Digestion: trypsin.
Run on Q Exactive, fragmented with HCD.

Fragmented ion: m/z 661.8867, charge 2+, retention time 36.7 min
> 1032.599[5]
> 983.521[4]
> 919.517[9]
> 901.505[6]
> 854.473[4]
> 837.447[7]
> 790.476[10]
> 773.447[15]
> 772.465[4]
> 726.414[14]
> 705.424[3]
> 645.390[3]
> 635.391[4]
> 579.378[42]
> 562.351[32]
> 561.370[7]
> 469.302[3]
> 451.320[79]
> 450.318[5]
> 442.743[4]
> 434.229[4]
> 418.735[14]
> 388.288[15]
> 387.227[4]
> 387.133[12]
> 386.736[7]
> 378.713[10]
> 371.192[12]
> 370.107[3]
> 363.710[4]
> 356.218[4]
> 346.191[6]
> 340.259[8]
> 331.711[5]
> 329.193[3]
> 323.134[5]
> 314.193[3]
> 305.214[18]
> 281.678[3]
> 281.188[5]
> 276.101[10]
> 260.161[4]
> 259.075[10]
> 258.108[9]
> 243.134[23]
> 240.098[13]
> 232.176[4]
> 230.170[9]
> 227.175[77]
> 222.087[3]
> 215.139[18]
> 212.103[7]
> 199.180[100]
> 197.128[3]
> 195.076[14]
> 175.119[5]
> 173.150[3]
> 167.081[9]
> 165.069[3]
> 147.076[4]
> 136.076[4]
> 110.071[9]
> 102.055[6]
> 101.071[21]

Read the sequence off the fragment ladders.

The precursor, m/z 661.8867 with charge state 2+, has neutral mass 1321.759 Da.

The y series is read from the C-terminus and starts from water plus a proton (19.018):
y1 451.320: +432.302 = K(+304.21)
y2 579.378: +128.058 = Q
y3 726.414: +147.036 = M(+15.99)
y4 854.473: +128.059 = Q
y5 983.521: +129.048 = E
Last y ion to MH+: 339.25 = residues left unassigned

b ladder (N-terminus first), start = proton (1.007):
b2 227.175: +226.168 = possibly L/I + L/I
b3 340.259: +113.084 = L/I
b4 469.302: +129.043 = E

From these steps alone: (226.168 Da)LEQM(ox)QK(tmtpro). Leu and Ile weigh the same, so both are written L.

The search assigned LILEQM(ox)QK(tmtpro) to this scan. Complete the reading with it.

226.168 = LI (calculated 226.168)
Whole peptide: calculated 1321.760 Da, measured 1321.759.

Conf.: near certain
Assignments: 451.320 (y1) | 579.378 (y2) | 726.414 (y3) | 854.473 (y4) | 983.521 (y5) | 227.175 (b2) | 340.259 (b3) | 469.302 (b4) | 561.370 (y2-18) | 562.351 (y2-17) | 790.476 (y4-64) | 837.447 (y4-17) | 919.517 (y5-64) | 1032.599 (y6-64) | 199.180 (a2) | 215.139 (int. LE-28) | 240.098 (int. EQ-18) | 243.134 (int. LE) | 258.108 (int. EQ) | 276.101 (int. QM(ox)) | 356.218 (int. ILE) | 371.192 (int. LEQ) | 101.071 (imm Q) | 102.055 (imm E) | 305.214 (whole tag)